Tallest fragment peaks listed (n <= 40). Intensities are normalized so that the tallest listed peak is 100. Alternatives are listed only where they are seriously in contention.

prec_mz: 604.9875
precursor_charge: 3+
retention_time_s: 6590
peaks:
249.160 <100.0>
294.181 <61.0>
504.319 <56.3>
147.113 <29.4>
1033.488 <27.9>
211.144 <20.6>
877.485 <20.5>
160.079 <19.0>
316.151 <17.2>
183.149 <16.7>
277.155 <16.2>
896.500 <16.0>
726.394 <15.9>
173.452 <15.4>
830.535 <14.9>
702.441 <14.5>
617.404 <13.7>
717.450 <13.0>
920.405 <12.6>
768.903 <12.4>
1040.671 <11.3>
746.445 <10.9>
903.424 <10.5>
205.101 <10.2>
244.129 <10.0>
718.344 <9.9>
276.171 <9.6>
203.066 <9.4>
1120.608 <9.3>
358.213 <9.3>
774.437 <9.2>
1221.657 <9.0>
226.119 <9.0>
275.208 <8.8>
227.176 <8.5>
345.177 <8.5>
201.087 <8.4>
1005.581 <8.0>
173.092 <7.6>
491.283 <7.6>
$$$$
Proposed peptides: {"YLSDLTDKMELPIFK": "99%"}
Modified residues: none; Elemental formula: C84H133N17O25S; Theoretical neutral mass: 1811.9379 Da; Explained intensity: 64%; Cleavages seen: 10 of 14; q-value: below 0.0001; Source protein: DegT/DnrJ/EryC1/StrS aminotransferase family protein (HMPREF0397_1958, D5RFH3); Position in protein: 300-314; Measured neutral mass: 1811.941 Da
Ions assigned: 147.113: y1 +K, 294.181: y2 +F, 504.319: y4 +PI, 617.404: y5 +L, 746.445: y6 +E, 877.485: y7 +M, 1005.581: y8 +K, 1120.608: y9 +D, 1221.657: y10 +T, 768.903: y13(2+) +SDL, 277.155: b2 +YL, 276.171: y2-H2O, 249.160: a2, 183.149: int(LP-CO), 203.066: int(SD), 211.144: int(LP), 244.129: int(DK), 316.151: int(LSD), 345.177: int(TDK), 358.213: int(PIF)

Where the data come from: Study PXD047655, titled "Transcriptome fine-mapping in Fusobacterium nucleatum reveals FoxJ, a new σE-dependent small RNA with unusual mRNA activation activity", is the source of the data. The sample originates from Fusobacterium nucleatum subsp. nucleatum ATCC 23726. The enzyme used for digestion was trypsin. The mass spectrometer used was Orbitrap Fusion, with HCD as the fragmentation method.